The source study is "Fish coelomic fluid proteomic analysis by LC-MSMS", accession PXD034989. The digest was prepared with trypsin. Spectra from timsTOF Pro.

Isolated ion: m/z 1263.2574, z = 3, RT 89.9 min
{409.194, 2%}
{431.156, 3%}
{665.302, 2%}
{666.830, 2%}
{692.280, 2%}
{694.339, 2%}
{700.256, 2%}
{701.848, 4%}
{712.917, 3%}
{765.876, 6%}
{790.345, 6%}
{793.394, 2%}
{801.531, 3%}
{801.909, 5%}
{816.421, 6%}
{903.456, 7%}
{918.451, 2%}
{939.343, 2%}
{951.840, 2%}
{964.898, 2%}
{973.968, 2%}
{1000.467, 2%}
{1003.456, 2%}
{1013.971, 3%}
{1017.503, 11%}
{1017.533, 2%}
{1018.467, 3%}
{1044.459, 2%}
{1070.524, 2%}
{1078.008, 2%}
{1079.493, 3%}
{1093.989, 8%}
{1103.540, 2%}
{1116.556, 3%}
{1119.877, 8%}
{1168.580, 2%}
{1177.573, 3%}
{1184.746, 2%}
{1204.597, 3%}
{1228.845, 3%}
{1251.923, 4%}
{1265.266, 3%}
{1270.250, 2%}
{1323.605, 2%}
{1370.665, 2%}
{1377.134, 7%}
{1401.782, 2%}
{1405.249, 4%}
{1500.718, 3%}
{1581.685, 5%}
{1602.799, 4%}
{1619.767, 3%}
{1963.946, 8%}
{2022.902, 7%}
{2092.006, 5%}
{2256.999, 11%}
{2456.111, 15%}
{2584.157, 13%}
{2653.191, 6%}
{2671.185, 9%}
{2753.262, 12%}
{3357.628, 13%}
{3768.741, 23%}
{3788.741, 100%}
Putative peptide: QMATPYVEEYKDQLQQAYAQAQSVNSDDLNALR [0.90]
Modifications: none
Calculated mass: 3786.7795 Da
Precursor error: -7.7 ppm
Intensity explained: 22%
Bond coverage: 10 of 32
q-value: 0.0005
Source protein: Apolipoprotein A-Ib (apoa1b, A0A8C9ZIM2)
Location: 201-233
Residues the ladder does not order: Q1-L14, A17-Y18, A21-S23, D27-R33
Ion assignments:
- 701.85: y13(2+)
- 765.88: y14(2+)
- 816.42: y7
- 903.46: y8
- 918.45: y17(2+)
- 973.97: y18-NH3(2+)
- 1000.47: y9-NH3
- 1003.46: b17-H2O(2+)
- 1017.50: y9
- 1093.99: b18(2+)
- 1116.56: y10
- 1323.61: b11-NH3
- 1377.13: b24-H2O(2+)
- 1963.95: y18
- 2092.01: y19
- 2753.26: b24-H2O